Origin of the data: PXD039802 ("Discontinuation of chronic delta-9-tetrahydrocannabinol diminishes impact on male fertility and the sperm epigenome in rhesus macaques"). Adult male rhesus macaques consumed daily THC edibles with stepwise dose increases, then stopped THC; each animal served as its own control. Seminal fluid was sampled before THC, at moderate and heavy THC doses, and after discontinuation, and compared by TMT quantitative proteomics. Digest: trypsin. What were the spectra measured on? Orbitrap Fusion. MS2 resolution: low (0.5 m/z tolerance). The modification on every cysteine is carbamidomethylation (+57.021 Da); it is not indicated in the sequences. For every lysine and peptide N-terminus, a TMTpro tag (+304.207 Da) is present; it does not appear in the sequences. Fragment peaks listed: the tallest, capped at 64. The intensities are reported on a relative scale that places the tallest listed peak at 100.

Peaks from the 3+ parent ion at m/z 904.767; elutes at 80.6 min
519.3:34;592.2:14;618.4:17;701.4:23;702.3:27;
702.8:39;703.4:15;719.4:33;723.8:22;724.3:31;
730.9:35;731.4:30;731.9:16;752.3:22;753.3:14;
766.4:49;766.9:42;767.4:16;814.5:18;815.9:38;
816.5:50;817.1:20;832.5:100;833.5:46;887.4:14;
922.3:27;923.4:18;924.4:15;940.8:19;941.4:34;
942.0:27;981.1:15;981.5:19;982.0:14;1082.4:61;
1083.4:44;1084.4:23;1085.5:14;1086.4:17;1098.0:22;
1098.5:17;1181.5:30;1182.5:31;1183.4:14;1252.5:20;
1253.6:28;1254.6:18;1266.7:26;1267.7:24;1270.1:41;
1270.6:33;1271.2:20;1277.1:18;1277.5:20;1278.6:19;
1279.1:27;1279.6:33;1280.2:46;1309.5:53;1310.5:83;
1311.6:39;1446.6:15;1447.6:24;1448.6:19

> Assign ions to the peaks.
* 592.2 = y5
* 752.3 = y6
* 922.3 = y8
* 1082.4 = y9
* 1181.5 = y10
* 1252.5 = y11
* 1309.5 = y12
* 1446.6 = y13
* 724.3 = y13^2
* 941.4 = y17^2
* 1098.0 = y20^2
* 519.3 = b2
* 618.4 = b3
* 719.4 = b4
* 832.5 = b5
* 1266.7 = b9
* 702.8 = b10^2
* 730.9 = b11^2
* 766.4 = b12^2
* 815.9 = b13^2
* 981.5 = b16^2
* 1270.1 = b21^2
* 701.4 = b4-H2O
* 814.5 = b5-H2O
* 833.5 = b5 M+1
* 923.4 = y8 M+1
* 1083.4 = y9 M+1
* 1267.7 = b9 M+1

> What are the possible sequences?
{"VDVTLPSSYHGAVCGLCGNMDR": "secure"}

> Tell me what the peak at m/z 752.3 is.
m/z 752.3 corresponds to y6, i.e. the last 6 residues (CGNMDR), charge 1+.

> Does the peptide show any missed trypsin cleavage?
No site was missed.

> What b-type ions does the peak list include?
b2, b3, b4, b5, b9, b10, b11, b12, b13, b16 and b21.

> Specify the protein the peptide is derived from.
VWFD domain-containing protein (F7GIC0), residues 668 to 689.